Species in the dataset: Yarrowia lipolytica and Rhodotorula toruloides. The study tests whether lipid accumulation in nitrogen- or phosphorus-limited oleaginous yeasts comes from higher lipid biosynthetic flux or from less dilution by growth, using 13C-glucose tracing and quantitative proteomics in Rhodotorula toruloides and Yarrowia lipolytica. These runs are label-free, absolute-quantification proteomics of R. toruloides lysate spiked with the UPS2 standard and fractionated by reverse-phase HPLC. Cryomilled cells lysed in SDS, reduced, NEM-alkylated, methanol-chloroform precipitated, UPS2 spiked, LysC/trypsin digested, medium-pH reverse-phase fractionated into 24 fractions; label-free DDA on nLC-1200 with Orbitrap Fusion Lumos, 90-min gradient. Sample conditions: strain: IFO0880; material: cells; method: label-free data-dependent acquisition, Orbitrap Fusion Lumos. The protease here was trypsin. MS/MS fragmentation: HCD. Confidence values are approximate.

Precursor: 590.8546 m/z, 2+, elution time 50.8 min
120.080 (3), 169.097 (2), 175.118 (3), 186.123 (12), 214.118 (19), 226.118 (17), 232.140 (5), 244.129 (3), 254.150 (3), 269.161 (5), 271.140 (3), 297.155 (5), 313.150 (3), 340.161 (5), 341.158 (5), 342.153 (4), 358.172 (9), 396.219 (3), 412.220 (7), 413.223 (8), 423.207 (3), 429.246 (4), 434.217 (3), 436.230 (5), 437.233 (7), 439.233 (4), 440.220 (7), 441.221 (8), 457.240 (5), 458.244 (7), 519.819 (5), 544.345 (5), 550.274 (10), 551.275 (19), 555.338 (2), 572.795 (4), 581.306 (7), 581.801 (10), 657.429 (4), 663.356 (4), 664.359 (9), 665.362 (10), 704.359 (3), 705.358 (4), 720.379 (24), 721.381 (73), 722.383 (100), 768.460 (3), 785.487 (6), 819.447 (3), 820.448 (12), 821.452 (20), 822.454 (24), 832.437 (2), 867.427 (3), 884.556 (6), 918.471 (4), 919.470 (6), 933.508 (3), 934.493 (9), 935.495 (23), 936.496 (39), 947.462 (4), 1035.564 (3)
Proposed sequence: AAT(-h2o)AVQLGVAAVK - 0.25
Explained peaks:
120.080 3 unknown
169.097 2 unknown
175.118 3 unknown
186.123 12 unknown
214.118 19 unknown
226.118 17 b3
232.140 5 unknown
244.129 3 unknown
254.150 3 unknown
269.161 5 a4
271.140 3 unknown
297.155 5 b4
313.150 3 unknown
340.161 5 unknown
341.158 5 unknown
342.153 4 unknown
358.172 9 unknown
396.219 3 unknown
412.220 7 unknown
413.223 8 unknown
423.207 3 unknown
429.246 4 unknown
434.217 3 unknown
436.230 5 unknown
437.233 7 unknown
439.233 4 unknown
440.220 7 unknown
441.221 8 unknown
457.240 5 unknown
458.244 7 unknown
519.819 5 y11++
544.345 5 y6
550.274 10 unknown
551.275 19 unknown
555.338 2 y12++
572.795 4 unknown
581.306 7 unknown
581.801 10 unknown
657.429 4 y7
663.356 4 unknown
664.359 9 unknown
665.362 10 unknown
704.359 3 unknown
705.358 4 unknown
720.379 24 unknown
721.381 73 unknown
722.383 100 unknown
768.460 3 y8-NH3
785.487 6 y8
819.447 3 unknown
820.448 12 unknown
821.452 20 unknown
822.454 24 unknown
832.437 2 unknown
867.427 3 unknown
884.556 6 y9
918.471 4 unknown
919.470 6 unknown
933.508 3 unknown
934.493 9 unknown
935.495 23 unknown
936.496 39 unknown
947.462 4 unknown
1035.564 3 unknown